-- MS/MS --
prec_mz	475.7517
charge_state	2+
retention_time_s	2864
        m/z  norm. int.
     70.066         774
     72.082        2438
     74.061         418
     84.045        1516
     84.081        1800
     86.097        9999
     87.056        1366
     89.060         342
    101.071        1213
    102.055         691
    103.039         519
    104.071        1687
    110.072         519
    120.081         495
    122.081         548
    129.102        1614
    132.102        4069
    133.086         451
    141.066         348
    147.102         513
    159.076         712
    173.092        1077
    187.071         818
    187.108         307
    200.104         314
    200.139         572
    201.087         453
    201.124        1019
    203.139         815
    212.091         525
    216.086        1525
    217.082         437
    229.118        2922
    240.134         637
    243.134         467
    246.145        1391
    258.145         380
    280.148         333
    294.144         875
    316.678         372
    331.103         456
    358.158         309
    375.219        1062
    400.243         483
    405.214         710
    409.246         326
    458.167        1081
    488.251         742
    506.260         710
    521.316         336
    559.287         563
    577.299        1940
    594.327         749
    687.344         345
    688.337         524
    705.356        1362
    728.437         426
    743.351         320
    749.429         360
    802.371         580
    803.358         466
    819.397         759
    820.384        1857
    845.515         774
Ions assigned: {"immonium T": 74.061, "immonium E-H2O": 84.045, "immonium K-NH3": 84.081, "immonium L/I": 86.097, "immonium N": 87.056, "immonium Q": 101.071, "immonium E": 102.055, "immonium F": 120.081, "y1": 132.102, "int. TA": 173.092, "int. AQ": 200.104, "y2-NH3": 229.118, "b2-H2O": 240.134, "y2": 246.145, "b2": 258.145, "b5-H2O^2": 280.148, "b3": 405.214, "b4-H2O": 488.251, "b4": 506.260, "b5-H2O": 559.287, "b5": 577.299, "b6-H2O": 687.344, "b6-NH3": 688.337, "b6": 705.356, "b7-NH3": 802.371, "b7": 819.397}
Assignment: KEFTAQNL
P(correct): 99%
Modified residues: none
Formula: C42H67N11O14
Explained intensity: 57%
Cleavages seen: 6 of 7
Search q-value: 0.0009
Protein match: Eukaryotic translation initiation factor 3 subunit H (EIF3H, O15372)
Order not shown by the fragments: K1-E2

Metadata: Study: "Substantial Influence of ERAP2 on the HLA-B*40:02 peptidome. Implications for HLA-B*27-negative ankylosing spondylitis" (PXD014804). The sample comes from Homo sapiens. Sample details: strain: HMy2.C1R transfected with HLA-B*40:02; material: B lymphoblastoid cells; extract: HLA class I-bound peptides (W6/32 immunoaffinity, acid elution). Digestion protocol: none (no protease). Note that the data were acquired on Q Exactive with HCD fragmentation.